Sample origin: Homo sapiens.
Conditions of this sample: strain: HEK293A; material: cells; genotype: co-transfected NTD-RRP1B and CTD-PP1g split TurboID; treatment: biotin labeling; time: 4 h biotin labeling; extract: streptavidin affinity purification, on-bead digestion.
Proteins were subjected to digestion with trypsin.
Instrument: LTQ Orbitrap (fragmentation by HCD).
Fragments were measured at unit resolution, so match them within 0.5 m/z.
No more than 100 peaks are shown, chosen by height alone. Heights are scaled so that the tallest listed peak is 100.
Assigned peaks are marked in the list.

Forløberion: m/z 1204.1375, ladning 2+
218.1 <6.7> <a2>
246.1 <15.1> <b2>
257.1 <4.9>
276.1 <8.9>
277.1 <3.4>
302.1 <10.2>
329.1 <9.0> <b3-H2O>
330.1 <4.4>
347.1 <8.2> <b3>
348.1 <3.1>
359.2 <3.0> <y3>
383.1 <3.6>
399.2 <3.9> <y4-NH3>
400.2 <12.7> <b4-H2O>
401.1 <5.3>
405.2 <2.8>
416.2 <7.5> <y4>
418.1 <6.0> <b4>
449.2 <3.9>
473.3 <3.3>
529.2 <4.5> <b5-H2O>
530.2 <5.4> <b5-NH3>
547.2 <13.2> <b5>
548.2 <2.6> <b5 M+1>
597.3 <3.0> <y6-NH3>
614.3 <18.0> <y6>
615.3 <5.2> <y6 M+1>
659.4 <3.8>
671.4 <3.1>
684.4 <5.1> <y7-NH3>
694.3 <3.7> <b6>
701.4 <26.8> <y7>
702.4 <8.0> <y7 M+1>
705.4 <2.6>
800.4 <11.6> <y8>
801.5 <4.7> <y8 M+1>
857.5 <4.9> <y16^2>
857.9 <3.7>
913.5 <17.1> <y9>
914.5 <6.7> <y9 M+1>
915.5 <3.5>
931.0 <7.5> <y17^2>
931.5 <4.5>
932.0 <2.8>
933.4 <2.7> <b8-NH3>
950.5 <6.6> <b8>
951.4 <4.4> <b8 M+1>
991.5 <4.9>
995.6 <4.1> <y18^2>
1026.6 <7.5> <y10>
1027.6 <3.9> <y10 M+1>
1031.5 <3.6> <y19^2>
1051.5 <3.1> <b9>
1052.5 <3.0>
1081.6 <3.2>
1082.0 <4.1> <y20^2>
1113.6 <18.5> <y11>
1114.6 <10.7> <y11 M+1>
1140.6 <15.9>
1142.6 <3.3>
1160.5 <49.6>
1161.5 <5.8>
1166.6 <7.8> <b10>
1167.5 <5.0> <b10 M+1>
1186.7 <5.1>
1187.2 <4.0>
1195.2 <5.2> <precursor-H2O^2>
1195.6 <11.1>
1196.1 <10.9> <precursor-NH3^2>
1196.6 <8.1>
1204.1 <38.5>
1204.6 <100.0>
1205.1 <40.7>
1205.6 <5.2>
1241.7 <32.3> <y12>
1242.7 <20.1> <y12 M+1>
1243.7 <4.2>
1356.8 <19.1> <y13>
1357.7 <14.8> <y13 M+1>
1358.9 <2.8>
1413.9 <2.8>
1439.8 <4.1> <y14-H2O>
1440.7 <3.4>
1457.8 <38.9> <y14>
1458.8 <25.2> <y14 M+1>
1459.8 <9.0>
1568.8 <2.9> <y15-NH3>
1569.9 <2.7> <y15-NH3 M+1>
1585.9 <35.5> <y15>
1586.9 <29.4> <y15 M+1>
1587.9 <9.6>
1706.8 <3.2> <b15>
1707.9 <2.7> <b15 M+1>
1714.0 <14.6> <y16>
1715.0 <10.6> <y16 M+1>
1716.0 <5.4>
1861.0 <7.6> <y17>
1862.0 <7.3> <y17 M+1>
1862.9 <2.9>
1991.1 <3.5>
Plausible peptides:
- NMTAEFKKTDKSILVSPTGPSR (99%)
PTMs: none | Theoretical neutral mass: 2406.2577 Da | Error: +1.1 ppm | Explained intensity: 58% | Backbone bonds with an ion: 17 of 21 | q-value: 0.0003 | Species: Homo sapiens | Order not fixed by the main ion series: N1-M2, P17-T18, P20-R22